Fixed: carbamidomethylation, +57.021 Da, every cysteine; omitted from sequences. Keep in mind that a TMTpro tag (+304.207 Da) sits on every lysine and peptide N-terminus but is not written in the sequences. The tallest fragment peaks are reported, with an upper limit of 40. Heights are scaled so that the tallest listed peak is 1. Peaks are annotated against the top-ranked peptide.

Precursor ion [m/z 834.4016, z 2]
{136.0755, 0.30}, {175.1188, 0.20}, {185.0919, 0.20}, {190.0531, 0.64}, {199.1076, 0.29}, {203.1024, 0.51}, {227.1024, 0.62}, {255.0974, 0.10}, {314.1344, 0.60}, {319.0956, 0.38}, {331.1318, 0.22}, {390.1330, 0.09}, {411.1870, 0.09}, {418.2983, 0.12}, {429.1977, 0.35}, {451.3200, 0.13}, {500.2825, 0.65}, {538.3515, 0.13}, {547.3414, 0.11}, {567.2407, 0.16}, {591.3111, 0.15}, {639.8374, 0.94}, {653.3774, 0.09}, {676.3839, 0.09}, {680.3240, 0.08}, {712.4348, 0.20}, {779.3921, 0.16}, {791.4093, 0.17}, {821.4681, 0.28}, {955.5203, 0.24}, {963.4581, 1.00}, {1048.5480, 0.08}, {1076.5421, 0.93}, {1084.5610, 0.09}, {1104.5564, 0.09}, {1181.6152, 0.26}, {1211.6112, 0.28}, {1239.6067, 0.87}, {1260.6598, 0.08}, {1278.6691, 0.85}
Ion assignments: 203.1024 (y2), 429.1977 (y4), 418.2983 (b1), 547.3414 (b2), 676.3839 (b3), 791.4093 (b4), 963.4581 (b6), 1076.5421 (b7), 1239.6067 (b8), 185.0919 (y2-18), 314.1344 (y3-18), 411.1870 (y4-18), 1048.5480 (a7), 1211.6112 (a8), 199.1076 (int. PE-28), 227.1024 (int. PE), 136.0755 (imm Y)
Shortlist:
- LEEN(deam)GDLYPESP (prob. 0.99)
Modifications: deamidation on N4; Theoretical neutral mass: 1666.7899 Da; Precursor error: -0.7 ppm; Explained intensity: 52%; Backbone bonds with an ion: 8 of 11; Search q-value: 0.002; Organism: Mus musculus; Observed mass: 1666.789 Da; Order not fixed by the main ion series: G5-D6, P9-E10, S11-P12

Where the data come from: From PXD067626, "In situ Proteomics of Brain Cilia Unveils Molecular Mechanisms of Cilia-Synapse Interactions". In terms of species, the sample is from Mus musculus. The sample was digested using trypsin. The technique used to fragment the peptides was HCD.